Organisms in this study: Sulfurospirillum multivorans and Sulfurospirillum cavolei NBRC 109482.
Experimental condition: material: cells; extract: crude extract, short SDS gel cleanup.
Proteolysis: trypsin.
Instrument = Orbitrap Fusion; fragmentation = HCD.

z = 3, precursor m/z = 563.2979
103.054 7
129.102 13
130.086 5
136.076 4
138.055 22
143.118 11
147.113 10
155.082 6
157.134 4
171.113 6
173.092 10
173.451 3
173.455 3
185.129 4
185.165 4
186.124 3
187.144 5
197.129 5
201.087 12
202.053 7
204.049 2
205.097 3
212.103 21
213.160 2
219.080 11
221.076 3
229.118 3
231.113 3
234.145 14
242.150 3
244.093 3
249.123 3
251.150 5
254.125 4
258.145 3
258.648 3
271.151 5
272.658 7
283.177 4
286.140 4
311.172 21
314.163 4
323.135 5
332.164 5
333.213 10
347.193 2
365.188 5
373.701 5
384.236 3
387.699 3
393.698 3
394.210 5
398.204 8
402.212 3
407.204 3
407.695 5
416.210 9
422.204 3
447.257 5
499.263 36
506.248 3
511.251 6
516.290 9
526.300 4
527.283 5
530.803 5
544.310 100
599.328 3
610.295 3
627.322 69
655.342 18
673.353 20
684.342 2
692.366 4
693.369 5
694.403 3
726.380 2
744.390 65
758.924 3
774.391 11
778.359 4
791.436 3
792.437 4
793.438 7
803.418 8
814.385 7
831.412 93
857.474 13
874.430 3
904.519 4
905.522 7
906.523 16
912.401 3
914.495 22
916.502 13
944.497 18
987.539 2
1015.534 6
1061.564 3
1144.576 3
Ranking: {"NRLDQFGLAEPNVSK": 0.99}
Formula: C73H118N22O24 | Precursor mass error: +1.7 ppm | Bond coverage: 13 of 14 | Organism: Sulfurospirillum multivorans | Precursor neutral mass: 1686.872 Da | Residues whose order the peaks leave open: N1-R2
Peak labels:
y1-H2O+: 129.102
y1-NH3+: 130.086
GL-CO internal: 143.118
y1+: 147.113
LA-CO internal: 157.134
GL internal: 171.113
AE-CO internal: 173.092
LA internal: 185.129
AE internal: 201.087
FG internal: 205.097
PN internal: 212.103
LD internal: 229.118
y2+: 234.145
GLA internal: 242.150
DQ internal: 244.093
b2-NH3+: 254.125
b2+: 271.151
y5++: 272.658
PNV internal: 311.172
b5++: 314.163
y3+: 333.213
b3+: 384.236
b6++: 387.699
PNVS internal: 398.204
b7-H2O++: 407.204
b7-NH3++: 407.695
b7++: 416.210
y4+: 447.257
b4+: 499.263
y5-H2O+: 526.300
y5-NH3+: 527.283
y5+: 544.310
a5+: 599.328
b5-NH3+: 610.295
b5+: 627.322
y6-H2O+: 655.342
y6+: 673.353
y7-H2O+: 726.380
y7+: 744.390
b6+: 774.391
a7+: 803.418
b7-NH3+: 814.385
b7+: 831.412
y8+: 857.474
y9+: 914.495
a8+: 916.502
b8+: 944.497
a9+: 987.539
b9+: 1015.534
y10+: 1061.564
b10+: 1144.576